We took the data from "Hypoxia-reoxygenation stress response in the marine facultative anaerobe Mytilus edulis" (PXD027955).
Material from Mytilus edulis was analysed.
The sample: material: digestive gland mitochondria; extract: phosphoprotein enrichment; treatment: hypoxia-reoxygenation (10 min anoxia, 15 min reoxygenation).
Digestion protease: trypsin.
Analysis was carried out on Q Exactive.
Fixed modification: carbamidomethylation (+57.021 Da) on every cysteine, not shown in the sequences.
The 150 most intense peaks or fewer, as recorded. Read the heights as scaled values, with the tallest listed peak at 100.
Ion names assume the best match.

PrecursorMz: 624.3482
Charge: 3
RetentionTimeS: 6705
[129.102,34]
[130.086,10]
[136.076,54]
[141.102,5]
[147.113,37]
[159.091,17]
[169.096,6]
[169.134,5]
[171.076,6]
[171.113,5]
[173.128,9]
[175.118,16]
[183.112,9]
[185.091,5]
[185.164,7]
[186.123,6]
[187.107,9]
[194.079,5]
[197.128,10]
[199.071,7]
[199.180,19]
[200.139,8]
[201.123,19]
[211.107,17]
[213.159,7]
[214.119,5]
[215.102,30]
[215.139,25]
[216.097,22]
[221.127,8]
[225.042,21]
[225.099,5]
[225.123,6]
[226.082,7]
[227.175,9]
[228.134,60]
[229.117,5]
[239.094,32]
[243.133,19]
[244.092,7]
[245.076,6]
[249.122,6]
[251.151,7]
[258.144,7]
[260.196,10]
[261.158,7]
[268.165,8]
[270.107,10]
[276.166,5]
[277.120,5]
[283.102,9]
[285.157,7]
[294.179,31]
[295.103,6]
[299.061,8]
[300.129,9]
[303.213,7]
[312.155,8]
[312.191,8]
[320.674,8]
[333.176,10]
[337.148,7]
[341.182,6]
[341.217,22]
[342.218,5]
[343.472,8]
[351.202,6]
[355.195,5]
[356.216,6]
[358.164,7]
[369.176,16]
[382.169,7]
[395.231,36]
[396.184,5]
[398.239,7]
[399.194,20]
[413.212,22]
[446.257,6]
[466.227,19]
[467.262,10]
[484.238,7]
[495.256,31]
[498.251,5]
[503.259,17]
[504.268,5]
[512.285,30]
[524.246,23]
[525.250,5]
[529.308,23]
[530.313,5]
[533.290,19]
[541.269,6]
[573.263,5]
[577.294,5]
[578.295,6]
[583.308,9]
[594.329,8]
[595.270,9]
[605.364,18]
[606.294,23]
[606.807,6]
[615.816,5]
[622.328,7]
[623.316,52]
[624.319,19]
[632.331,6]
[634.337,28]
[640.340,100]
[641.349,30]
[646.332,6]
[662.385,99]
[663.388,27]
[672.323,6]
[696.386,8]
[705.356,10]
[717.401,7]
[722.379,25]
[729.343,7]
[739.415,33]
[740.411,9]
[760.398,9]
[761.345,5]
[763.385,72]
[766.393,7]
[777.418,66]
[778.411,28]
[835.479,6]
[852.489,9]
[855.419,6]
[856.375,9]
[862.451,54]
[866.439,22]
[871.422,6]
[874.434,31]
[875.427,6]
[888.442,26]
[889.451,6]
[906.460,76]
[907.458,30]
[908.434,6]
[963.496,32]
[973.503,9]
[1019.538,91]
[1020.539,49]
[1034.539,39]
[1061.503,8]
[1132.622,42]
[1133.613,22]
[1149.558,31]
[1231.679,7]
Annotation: 147.11 (y1 +K), 294.18 (y2 +F), 395.23 (y3 +T), 605.36 (y5 +PL), 662.39 (y6 +G), 777.42 (y7 +D), 906.46 (y8 +E), 1019.54 (y9 +I), 1132.62 (y10 +I), 1231.68 (y11 +V), 228.13 (b2 +VQ), 341.22 (b3 +I), 398.24 (b4 +G), 512.29 (b5 +N), 640.34 (b6 +Q), 739.42 (b7 +V), 852.49 (b8 +I), 129.10 (y1-H2O), 130.09 (y1-NH3), 888.44 (y8-H2O), 211.11 (b2-NH3), 495.26 (b5-NH3), 622.33 (b6-H2O), 722.38 (b7-NH3), 200.14 (a2), 171.11 (internal-IG), 185.16 (internal-VI-CO), 197.13 (internal-LT-H2O), 199.18 (internal-II-CO), 213.16 (internal-VI), 215.14 (internal-LT), 221.13 (internal-TF-CO), 225.12 (internal-IE-H2O), 227.18 (internal-II), 243.13 (internal-IE), 245.08 (internal-ED), 249.12 (internal-TF), 268.17 (internal-GPL), 270.11 (internal-DGP), 285.16 (internal-IGN), 300.13 (internal-GNQ), 312.19 (internal-PLT), 356.22 (internal-IIE), 399.19 (internal-GNQV), 413.21 (internal-QIGN), 342.22 (b3 13C), 641.35 (b6 13C), 663.39 (y6 13C), 889.45 (y8-H2O 13C), 907.46 (y8 13C), 1020.54 (y9 13C)
Putative peptide: VQIGNQVIIEDGPLTFK (confidence 0.99)
Modifications: none
Theoretical neutral mass: 1870.0200 Da
Error: +1.5 ppm
Matched intensity: 50%
Cleavages seen: 14 of 16
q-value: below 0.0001
Order not fixed by the main ion series: V1-Q2, P13-L14